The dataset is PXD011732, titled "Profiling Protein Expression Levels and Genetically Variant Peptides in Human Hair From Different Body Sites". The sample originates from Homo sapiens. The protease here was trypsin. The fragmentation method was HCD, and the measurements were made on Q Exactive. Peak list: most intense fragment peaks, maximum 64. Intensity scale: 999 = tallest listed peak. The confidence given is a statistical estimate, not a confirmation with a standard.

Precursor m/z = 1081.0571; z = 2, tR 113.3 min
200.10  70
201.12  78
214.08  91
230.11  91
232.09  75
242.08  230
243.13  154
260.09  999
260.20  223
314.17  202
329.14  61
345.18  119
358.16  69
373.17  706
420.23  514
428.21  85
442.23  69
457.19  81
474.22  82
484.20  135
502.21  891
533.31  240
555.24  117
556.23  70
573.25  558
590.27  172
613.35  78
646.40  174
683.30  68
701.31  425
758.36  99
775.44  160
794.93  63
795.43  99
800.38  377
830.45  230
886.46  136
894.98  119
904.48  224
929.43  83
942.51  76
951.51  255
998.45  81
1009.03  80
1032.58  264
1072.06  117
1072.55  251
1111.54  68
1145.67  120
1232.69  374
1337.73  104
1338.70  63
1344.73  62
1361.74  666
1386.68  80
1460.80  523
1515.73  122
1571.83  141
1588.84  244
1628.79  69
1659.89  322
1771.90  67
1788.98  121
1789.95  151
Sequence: (cam)-SDLEAQVESLKEELLC(cam)LK
Conf.: about even
Alternatives: (cam)-SDLEAQVESLKEELIC(cam)LK - about even
Explained peaks, taking the likeliest candidate: 260.20 is y2+; 420.23 is y3+; 533.31 is y4+; 646.40 is y5+; 775.44 is y6+; 904.48 is y7+; 1032.58 is y8+; 1145.67 is y9+; 1232.69 is y10+; 1361.74 is y11+; 1460.80 is y12+; 1588.84 is y13+; 794.93 is y13++; 1659.89 is y14+; 830.45 is y14++; 894.98 is y15++; 951.51 is y16++; 1009.03 is y17++; 260.09 is b2+; 373.17 is b3+; 502.21 is b4+; 573.25 is b5+; 701.31 is b6+; 800.38 is b7+; 929.43 is b8+; 1386.68 is b12+; 1515.73 is b13+; 758.36 is b13++; 1628.79 is b14+; 886.46 is y7-H2O+; 1571.83 is y13-NH3+; 1771.90 is y15-NH3+; 942.51 is y16-H2O++; 242.08 is b2-H2O+; 484.20 is b4-H2O+; 555.24 is b5-H2O+; 683.30 is b6-H2O+; 998.45 is b9-H2O+; 1111.54 is b10-H2O+; 232.09 is a2+; 345.18 is a3+; 474.22 is a4+; 1072.06 is parent-H2O++; 1072.55 is parent-NH3++; 200.10 is internal AQ; 201.12 is internal SL; 243.13 is internal LE; 314.17 is internal LEA; 329.14 is internal EAQ; 358.16 is internal DLE; 428.21 is internal EAQV; 442.23 is internal LEAQ; 795.43 is y13++ isotope